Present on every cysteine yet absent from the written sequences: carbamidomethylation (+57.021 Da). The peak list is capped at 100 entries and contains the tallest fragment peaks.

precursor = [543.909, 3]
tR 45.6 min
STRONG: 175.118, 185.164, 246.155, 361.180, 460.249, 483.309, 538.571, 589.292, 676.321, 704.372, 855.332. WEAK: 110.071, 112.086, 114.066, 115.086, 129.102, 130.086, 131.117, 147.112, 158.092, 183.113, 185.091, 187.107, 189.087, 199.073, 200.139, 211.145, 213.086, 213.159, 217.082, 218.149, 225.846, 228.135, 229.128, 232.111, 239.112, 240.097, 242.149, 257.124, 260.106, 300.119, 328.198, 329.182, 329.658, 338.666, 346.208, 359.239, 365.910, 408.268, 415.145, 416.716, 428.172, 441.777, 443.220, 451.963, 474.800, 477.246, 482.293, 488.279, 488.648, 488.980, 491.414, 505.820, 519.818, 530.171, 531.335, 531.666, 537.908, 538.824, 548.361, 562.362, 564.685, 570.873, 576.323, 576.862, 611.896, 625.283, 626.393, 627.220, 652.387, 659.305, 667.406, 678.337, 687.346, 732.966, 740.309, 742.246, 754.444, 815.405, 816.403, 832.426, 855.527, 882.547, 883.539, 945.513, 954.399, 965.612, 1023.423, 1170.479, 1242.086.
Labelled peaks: 175.118 (y1 +R), 246.155 (y2 +A), 361.180 (y3 +D), 460.249 (y4 +V), 589.292 (y5 +E), 676.321 (y6 +S), 338.666 (y6^2), 211.145 (b2 +IP), 625.283 (b6), 740.309 (b7 +D), 855.332 (b8 +D), 954.399 (b9 +V), 1170.479 (b11 +SE), 158.092 (y1-NH3), 229.128 (y2-NH3), 443.220 (y4-NH3), 659.305 (y6-NH3), 329.658 (y6-H2O^2), 1023.423 (b10-H2O), 537.908 (prec-H2O^3), 185.091 (int PD-CO), 187.107 (int VS), 189.087 (int SE-CO), 213.086 (int PD), 217.082 (int SE), 300.119 (int PDS), 415.145 (int DPDS), 530.171 (int PDSDD), 627.220 (int PDPDSD), 112.086 (immonium R-NH3)
Proposed peptide: IPDPDSDDVSEVDAR, probability 0.99
Modifications: none
Chemical formula: C66H104N18O30
Calculated mass: 1628.7166 Da
Matched intensity: 49%
Bond coverage: 10 of 14
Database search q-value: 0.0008
Protein's organism: Homo sapiens
Measured neutral mass: 1628.705 Da

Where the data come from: The sample originates from Homo sapiens. Experimental condition: strain: Expi293F; material: purified recombinant PBAF complex bound to acetylated nucleosome; treatment: DSS cross-linking with ADP-BeF3. The peptides come from proteins digested with trypsin. MS2 spectra: HCD, acquired on Q Exactive.